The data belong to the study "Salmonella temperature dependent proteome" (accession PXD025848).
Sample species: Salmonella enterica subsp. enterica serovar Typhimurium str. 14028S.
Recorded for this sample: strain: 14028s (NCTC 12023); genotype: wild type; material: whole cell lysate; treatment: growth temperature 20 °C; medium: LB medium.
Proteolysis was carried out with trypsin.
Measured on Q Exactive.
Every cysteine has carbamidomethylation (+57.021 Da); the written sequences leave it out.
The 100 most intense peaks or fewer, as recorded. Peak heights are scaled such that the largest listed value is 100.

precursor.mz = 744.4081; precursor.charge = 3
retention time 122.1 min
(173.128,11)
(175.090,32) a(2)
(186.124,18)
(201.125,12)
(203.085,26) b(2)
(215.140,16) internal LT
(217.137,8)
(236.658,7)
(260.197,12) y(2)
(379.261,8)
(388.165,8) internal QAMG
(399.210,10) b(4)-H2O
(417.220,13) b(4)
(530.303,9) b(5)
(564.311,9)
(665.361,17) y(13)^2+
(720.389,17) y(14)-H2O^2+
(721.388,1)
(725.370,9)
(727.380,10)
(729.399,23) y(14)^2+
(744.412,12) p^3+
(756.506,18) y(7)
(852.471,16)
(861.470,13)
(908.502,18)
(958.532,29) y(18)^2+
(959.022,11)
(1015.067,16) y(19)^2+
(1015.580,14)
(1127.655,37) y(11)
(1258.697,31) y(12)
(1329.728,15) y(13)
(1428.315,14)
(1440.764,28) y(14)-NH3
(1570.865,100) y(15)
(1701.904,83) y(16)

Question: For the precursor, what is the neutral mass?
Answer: 2230.202 Da [(m/z − 1.00728) × 3].

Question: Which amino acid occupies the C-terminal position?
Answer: K (lysine).

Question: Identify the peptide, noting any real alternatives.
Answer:
* AMLTLMLQAMGQADAGRVILK	secure

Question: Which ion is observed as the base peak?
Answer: The ion observed at m/z 1570.865 is y(15). It represents the last 15 residues (LQAMGQADAGRVILK), charge 1+.

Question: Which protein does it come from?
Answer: DUF2594 family protein (yecF, A0A0F6B2T1, Salmonella typhimurium), residues 24 to 44 (other genes whose proteins hold it: 3).

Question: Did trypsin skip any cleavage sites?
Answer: After R17; 1 in total.